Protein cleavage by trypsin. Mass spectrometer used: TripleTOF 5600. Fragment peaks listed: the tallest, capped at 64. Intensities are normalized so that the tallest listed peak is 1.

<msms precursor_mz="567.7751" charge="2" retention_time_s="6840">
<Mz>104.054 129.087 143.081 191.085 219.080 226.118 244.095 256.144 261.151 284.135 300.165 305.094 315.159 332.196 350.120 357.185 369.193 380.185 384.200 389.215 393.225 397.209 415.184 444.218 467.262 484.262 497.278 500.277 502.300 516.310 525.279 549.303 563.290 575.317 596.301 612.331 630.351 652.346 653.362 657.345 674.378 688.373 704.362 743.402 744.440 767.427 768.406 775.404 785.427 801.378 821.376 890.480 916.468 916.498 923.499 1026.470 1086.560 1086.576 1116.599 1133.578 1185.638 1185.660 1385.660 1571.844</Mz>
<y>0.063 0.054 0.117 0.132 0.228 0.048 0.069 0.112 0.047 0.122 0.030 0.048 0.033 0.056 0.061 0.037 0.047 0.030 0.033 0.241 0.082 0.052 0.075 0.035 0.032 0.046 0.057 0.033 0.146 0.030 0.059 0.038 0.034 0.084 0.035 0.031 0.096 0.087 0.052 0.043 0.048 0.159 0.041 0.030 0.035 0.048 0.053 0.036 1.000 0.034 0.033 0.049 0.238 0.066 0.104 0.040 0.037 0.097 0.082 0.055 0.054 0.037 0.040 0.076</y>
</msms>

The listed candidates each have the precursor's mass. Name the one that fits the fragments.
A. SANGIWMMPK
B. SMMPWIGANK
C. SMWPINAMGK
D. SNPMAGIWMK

(B)
For the b and y ions, the match counts are 0 for A, 10 for B, 2 for C and 0 for D.

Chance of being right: 99%
Assigned peaks:
785.427 y7
389.215 y4
916.468 y8
219.080 b2
688.373 y6
502.300 y5
191.085 a2
393.225 y7^2+
104.054 immonium M
350.120 b3
525.279 int(PWIGA)
332.196 y3
768.406 y7-NH3
261.151 y2
Further peaks fit a co-eluting peptide: GADATVVYGVNHDILR/3 at m/z 567.30, with b3 244.095, y4 516.310, y8 923.499, y9 1086.576, y10 1185.638